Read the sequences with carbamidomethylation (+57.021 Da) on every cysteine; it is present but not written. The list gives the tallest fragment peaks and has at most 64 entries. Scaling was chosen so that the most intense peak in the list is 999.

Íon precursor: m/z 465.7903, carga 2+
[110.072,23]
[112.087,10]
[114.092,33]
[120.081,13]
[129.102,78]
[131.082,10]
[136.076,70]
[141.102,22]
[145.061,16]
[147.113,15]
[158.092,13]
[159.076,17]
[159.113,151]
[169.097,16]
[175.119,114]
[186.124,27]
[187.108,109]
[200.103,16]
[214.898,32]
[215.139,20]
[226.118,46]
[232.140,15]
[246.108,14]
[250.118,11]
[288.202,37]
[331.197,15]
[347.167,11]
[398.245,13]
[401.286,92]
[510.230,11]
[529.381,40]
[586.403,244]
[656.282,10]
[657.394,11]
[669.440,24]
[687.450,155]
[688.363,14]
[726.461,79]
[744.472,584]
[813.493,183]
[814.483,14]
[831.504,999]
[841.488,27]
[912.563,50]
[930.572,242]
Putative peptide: VSGTGKILR (confident)
Modifications: none
Theoretical neutral mass: 929.5658 Da
Matched intensity: 86%
Backbone bonds with an ion: 8 of 8
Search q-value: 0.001
Order not fixed by the main ion series: none
Assigned peaks: y(8) = 831.504 | y(7) = 744.472 | y(5) = 586.403 | prec = 930.572 | y(8)-H2O = 813.493 | y(6) = 687.450 | a(2) = 159.113 | y(1) = 175.119 | b(2) = 187.108 | y(3) = 401.286 | y(7)-H2O = 726.461 | b(3)-H2O = 226.118 | y(4) = 529.381 | y(2) = 288.202 | internal-GK = 186.124 | y(6)-H2O = 669.440 | internal-GT = 159.076 | internal-SG = 145.061 | b(2)-H2O = 169.097 | internal-SGT = 246.108 | y(8)-NH3 = 814.483 | y(1)-NH3 = 158.092 | internal-GT-CO = 131.082 | Imm-R-NH3 = 112.087

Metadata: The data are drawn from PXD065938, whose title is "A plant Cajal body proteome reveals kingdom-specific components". Species: Nicotiana benthamiana. Conditions of this sample: material: leaf; extract: streptavidin-enriched biotinylated proteins; treatment: biotin labelling; method: Q Exactive HF, top7; pooled peak list. Digestion of the proteins employed trypsin. Multiply charged fragments may be listed at their singly charged m/z, since the data were charge-deconvoluted.